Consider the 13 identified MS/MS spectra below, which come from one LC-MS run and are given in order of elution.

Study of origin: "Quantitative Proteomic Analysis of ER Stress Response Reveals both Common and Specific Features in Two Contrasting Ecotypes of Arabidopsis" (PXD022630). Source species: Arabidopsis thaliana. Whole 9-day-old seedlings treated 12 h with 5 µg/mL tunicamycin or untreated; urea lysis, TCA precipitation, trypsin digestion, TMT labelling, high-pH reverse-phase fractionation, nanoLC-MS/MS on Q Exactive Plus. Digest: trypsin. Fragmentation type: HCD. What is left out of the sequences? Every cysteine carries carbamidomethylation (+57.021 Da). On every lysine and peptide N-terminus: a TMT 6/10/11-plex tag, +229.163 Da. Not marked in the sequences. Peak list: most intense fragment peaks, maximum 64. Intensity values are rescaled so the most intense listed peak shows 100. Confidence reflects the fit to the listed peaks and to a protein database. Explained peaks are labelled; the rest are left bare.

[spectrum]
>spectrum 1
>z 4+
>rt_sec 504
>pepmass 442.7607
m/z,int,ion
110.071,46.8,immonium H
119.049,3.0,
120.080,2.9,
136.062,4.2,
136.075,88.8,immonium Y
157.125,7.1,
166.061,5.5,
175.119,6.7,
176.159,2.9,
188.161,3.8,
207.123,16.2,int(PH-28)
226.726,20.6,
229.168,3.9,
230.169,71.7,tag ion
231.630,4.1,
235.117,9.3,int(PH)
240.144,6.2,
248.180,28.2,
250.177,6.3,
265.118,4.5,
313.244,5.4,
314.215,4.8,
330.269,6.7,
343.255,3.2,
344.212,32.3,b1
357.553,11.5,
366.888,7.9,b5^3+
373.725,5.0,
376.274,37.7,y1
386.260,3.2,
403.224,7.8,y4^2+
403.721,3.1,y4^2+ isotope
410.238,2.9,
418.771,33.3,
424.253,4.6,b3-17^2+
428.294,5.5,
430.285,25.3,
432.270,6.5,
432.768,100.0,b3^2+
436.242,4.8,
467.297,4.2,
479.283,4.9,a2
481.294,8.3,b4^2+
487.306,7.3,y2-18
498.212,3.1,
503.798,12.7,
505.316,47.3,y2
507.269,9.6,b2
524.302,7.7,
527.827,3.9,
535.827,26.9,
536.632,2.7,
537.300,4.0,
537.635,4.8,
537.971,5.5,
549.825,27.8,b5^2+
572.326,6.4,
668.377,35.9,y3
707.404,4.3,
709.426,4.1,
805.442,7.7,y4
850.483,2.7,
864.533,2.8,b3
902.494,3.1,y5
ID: NYKPHYEK picked at isotope +2
Conf.: 99%
Alternative assignments: nothing close

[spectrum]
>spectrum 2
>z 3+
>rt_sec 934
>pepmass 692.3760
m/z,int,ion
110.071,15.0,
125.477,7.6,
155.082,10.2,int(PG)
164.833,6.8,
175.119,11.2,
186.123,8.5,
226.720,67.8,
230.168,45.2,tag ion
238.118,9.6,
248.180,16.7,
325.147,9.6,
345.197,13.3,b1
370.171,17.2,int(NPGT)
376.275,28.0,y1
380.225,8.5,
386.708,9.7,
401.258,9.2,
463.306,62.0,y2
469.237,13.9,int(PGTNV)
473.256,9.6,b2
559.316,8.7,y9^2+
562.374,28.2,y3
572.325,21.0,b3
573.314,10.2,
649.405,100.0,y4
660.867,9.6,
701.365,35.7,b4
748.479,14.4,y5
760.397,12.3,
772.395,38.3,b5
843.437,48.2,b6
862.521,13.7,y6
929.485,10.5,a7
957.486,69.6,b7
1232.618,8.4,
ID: DQVEAANPGTNVSVSK picked at isotope +1
Conf.: 99%
Alternative assignments: nothing close

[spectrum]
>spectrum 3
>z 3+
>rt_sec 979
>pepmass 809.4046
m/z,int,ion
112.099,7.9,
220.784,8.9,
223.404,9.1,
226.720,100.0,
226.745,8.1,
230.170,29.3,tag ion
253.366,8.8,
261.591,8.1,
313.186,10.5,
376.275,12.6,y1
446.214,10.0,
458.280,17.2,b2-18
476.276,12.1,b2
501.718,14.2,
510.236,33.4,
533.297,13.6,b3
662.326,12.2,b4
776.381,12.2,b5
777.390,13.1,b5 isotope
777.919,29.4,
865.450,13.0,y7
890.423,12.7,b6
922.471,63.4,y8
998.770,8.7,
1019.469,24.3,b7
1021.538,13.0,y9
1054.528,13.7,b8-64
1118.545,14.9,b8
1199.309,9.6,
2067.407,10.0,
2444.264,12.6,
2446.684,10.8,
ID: M(ox)VGENNEVTANVGGGSSSNK picked at isotope +1
Conf.: 98%
Alternative assignments: nothing close

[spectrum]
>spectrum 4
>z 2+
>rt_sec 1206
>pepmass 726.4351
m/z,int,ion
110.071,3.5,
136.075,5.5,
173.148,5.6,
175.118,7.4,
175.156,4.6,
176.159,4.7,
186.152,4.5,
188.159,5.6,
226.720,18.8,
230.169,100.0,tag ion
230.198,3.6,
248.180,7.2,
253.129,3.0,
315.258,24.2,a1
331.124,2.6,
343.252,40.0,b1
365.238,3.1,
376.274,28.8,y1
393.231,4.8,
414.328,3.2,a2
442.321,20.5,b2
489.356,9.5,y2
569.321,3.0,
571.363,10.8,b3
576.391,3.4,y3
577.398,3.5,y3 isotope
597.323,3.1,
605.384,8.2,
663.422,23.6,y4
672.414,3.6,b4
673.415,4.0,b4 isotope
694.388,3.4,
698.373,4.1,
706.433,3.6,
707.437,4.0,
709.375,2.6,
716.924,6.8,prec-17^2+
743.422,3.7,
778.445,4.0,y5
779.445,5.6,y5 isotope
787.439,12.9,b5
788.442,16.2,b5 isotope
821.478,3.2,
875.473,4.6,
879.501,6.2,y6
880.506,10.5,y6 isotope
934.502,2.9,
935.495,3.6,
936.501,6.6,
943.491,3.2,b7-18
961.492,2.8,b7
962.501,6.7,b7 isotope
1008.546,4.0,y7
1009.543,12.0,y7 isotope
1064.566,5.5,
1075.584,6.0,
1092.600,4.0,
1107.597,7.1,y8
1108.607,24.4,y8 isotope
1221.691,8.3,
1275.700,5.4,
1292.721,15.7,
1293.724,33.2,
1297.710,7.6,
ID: IVETDSSLK picked at isotope +2
Conf.: 99%
Alternative assignments: nothing close

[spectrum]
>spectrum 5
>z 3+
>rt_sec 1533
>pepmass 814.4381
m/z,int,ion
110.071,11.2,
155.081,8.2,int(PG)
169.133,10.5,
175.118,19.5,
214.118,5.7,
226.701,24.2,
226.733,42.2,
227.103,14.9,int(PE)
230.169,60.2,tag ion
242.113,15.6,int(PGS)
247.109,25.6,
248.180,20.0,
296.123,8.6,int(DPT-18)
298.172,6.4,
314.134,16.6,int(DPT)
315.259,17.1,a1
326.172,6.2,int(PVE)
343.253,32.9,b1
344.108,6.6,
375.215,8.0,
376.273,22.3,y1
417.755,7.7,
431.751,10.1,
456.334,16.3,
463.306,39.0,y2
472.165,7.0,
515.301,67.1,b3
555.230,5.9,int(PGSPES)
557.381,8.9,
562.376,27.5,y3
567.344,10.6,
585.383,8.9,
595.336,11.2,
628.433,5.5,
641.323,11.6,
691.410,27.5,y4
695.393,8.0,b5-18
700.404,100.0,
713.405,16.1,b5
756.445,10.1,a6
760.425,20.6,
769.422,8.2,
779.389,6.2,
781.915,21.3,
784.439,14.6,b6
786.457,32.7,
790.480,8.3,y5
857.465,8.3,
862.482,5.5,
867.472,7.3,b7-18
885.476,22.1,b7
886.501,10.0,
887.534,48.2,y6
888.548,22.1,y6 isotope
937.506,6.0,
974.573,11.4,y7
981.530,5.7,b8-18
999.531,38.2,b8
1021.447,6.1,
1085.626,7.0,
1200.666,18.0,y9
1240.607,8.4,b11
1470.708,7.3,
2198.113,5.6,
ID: LGDPTATNPGSPESPVEVSK picked at isotope +1
Conf.: 99%
Alternative assignments: nothing close

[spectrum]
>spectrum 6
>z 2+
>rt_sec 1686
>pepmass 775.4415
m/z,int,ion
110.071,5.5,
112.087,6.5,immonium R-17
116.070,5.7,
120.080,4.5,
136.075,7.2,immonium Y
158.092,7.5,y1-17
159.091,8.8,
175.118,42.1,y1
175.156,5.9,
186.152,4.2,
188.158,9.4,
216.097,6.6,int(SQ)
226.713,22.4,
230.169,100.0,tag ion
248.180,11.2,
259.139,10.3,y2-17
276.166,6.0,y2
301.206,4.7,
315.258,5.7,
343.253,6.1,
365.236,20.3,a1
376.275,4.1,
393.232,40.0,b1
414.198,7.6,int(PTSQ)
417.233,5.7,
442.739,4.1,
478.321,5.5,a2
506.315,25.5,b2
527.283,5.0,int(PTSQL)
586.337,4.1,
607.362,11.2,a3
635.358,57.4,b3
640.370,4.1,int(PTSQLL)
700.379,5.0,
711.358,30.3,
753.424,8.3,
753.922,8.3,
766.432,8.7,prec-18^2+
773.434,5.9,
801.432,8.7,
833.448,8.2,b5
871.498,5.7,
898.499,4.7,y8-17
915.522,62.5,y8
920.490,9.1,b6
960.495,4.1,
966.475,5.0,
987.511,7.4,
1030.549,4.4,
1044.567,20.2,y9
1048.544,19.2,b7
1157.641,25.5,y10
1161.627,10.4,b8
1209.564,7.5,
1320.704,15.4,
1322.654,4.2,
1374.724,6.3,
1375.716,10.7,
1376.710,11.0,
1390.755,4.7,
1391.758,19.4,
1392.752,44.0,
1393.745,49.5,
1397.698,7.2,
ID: YLEPTSQLLTR
Conf.: 99%
Alternative assignments: nothing close

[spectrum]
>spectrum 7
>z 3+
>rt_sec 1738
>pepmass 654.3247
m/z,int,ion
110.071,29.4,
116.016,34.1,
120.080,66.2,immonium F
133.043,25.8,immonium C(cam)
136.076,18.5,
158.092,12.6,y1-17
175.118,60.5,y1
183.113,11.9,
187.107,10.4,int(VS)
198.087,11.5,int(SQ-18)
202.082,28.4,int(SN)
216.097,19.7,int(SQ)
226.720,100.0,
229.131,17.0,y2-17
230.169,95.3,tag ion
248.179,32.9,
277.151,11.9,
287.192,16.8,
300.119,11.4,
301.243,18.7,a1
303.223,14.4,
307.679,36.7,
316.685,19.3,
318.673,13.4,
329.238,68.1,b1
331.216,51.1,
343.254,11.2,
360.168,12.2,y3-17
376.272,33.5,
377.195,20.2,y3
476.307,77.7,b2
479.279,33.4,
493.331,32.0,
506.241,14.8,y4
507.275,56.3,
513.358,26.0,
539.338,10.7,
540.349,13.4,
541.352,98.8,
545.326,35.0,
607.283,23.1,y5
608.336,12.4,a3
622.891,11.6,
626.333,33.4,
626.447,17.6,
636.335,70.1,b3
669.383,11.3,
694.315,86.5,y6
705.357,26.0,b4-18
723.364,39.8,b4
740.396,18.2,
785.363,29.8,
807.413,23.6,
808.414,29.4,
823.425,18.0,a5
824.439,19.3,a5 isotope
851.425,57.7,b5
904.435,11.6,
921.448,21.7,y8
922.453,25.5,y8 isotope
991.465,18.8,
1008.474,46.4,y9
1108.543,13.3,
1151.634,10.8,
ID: VFCSQVSNLSTEMAR picked at isotope +3
Conf.: 99%
Alternative assignments: nothing close

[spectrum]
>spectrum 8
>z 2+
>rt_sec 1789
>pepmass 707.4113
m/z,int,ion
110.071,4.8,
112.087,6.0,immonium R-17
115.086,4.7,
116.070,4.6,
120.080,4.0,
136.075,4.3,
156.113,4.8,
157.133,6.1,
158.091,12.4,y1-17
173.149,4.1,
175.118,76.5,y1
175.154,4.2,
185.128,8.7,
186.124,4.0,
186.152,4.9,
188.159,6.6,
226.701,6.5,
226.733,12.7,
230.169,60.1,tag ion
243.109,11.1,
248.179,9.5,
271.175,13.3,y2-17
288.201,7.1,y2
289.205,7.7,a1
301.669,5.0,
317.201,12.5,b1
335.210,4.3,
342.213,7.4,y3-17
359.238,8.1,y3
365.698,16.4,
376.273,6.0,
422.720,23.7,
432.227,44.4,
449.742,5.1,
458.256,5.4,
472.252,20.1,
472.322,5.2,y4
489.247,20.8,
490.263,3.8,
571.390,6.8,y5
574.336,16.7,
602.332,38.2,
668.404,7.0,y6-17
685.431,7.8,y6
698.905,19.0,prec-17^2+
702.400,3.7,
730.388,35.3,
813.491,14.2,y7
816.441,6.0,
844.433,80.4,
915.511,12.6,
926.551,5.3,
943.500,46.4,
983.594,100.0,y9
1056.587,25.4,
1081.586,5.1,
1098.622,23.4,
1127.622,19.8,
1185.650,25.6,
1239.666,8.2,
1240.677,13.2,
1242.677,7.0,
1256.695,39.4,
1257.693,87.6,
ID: SNGIQNVLALR
Conf.: 90%
Alternative assignments: nothing close

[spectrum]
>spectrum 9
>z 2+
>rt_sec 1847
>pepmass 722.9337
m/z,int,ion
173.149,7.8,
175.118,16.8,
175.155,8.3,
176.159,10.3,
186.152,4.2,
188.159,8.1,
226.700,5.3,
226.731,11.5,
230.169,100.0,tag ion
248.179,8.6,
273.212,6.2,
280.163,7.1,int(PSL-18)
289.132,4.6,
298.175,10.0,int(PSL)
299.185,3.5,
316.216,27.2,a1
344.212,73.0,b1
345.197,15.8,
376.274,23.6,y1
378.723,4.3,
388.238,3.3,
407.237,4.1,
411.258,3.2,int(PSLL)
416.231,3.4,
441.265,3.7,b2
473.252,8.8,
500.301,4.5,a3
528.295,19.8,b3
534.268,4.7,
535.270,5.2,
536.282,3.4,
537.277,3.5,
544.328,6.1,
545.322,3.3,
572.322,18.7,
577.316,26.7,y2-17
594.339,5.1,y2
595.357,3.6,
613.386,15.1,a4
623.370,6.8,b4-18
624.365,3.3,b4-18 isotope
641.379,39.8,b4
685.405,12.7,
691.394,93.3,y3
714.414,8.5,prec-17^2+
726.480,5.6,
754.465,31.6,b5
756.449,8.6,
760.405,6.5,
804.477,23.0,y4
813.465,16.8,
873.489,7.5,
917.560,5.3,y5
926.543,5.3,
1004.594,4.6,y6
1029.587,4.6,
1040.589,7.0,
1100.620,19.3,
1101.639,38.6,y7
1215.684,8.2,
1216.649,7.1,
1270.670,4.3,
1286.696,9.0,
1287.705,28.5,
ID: NPSLLPW(diox)K
Conf.: 90%
Alternative assignments: nothing close

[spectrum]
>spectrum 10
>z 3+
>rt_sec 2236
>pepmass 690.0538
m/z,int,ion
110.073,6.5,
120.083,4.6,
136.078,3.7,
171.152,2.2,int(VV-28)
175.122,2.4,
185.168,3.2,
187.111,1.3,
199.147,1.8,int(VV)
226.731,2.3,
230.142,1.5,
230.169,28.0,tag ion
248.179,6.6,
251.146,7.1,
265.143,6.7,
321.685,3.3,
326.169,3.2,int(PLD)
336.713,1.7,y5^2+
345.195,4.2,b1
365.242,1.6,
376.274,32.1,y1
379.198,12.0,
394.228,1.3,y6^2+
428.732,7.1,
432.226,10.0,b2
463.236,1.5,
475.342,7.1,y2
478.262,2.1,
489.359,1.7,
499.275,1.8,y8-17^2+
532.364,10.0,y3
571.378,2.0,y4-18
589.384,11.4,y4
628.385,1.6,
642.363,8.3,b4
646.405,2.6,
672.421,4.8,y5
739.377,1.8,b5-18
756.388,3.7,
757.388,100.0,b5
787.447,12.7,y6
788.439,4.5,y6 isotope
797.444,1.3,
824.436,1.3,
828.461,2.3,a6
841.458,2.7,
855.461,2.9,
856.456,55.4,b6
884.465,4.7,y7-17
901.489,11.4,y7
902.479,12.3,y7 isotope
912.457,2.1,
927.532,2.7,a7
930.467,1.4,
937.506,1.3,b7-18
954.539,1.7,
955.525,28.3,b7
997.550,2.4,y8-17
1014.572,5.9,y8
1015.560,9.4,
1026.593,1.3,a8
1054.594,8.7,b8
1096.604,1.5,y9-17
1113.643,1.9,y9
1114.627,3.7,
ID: DSPLDVVVINDT(-h2o)GGVK
Conf.: 90%
Alternative assignments: nothing close

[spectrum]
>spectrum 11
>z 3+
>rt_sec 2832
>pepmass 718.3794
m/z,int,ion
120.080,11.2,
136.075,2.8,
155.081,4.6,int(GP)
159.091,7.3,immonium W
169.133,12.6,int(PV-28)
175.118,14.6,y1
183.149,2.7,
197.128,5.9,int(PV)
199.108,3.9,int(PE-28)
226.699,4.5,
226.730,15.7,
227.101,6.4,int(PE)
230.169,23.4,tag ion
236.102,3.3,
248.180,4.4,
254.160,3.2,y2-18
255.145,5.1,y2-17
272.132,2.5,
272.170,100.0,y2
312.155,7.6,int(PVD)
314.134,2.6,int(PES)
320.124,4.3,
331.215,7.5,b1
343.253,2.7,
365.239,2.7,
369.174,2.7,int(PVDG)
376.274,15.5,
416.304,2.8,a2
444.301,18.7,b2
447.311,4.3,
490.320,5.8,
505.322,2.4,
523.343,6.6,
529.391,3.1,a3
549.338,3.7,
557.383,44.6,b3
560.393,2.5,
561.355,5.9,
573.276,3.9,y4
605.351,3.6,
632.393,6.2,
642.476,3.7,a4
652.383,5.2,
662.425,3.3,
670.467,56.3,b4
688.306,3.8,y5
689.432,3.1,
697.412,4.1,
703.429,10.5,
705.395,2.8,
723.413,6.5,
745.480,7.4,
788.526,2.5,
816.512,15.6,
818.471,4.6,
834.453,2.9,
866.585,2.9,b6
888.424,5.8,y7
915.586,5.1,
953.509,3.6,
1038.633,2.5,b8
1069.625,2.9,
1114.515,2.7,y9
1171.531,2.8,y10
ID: TILLPVDGPESLDWDPR picked at isotope +1
Conf.: 90%
Alternative assignments: nothing close

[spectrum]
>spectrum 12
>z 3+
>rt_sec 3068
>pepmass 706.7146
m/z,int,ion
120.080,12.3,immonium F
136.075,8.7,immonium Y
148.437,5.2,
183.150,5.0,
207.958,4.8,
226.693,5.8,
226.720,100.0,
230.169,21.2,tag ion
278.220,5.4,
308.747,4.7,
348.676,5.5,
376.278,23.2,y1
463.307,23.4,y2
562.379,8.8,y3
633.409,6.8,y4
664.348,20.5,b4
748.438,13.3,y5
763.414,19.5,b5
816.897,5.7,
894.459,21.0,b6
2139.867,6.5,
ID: TAFDVMLQAYDAVSK picked at isotope +1
Conf.: 99%
Alternative assignments: nothing close

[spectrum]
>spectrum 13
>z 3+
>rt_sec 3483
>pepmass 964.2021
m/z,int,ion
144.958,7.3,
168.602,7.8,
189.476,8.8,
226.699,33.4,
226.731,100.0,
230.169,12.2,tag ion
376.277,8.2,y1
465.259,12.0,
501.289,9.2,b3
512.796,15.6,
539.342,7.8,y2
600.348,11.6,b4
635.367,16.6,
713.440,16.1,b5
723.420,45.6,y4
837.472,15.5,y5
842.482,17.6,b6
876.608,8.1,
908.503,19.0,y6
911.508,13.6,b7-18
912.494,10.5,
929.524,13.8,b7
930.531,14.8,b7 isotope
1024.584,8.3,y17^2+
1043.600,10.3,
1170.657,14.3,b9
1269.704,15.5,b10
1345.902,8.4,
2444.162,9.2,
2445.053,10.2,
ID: VGDVIESIQVVSGLENLANPSYK picked at isotope +1
Conf.: 95%
Alternative assignments: nothing close